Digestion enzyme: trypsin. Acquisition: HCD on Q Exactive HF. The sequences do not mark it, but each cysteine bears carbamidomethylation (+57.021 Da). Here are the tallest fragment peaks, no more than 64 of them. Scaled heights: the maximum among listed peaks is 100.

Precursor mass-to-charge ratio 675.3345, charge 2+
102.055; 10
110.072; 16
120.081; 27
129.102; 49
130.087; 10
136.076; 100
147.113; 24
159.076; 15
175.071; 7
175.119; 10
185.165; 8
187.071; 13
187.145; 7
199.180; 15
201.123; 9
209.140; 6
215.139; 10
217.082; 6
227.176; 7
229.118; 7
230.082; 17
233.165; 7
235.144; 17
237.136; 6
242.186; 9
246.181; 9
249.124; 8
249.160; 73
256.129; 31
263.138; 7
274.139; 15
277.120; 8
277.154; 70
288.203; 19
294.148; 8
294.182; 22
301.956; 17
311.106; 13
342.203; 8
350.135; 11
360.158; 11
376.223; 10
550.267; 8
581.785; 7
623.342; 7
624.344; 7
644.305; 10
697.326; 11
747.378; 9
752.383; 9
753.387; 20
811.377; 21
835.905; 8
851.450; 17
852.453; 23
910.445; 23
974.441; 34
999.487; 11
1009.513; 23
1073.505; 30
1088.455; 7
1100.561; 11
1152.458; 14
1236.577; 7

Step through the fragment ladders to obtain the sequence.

Taking the precursor at m/z 675.3345 with its charge of 2+, we get a neutral mass of 1348.654 Da.

The y ladder begins at 19.018 (water plus a proton) and is read from the C-terminus:
y1 175.119: +156.101 = R
y2 288.203: +113.084 = L/I
y4 550.267: +262.064 = perhaps D + M(+15.99), or M + M (order unknown)
y5 697.326: +147.059 = F
y6 811.377: +114.051 = N
y7 974.441: +163.064 = Y
y8 1073.505: +99.064 = V
y9 1236.577: +163.072 = Y
Step from the final y ion to the whole peptide (MH+): 113.08 = L/I

Here is the b series, read from the N-terminus and starting from a proton (1.007):
b2 277.154: +276.147 = perhaps L/I + Y (order unknown)
b3 376.223: +99.069 = V

Partial sequence: LYVYNF(262.064 Da)LR. I and L are not distinguished.

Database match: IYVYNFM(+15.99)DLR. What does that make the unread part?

262.064 = M(+15.99)D (calculated 262.062)
Total: 1348.649 Da calculated, 1348.654 Da from the precursor.

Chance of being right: 99%
Annotated peaks: 120.081 [F immonium] | 136.076 [Y immonium] | 175.119 [y1] | 249.160 [a2] | 277.154 [b2] | 288.203 [y2] | 376.223 [b3] | 550.267 [y4] | 697.326 [y5] | 747.378 [y6-CH4SO] | 811.377 [y6] | 910.445 [y7-CH4SO] | 974.441 [y7] | 1009.513 [y8-CH4SO] | 1073.505 [y8] | 1236.577 [y9]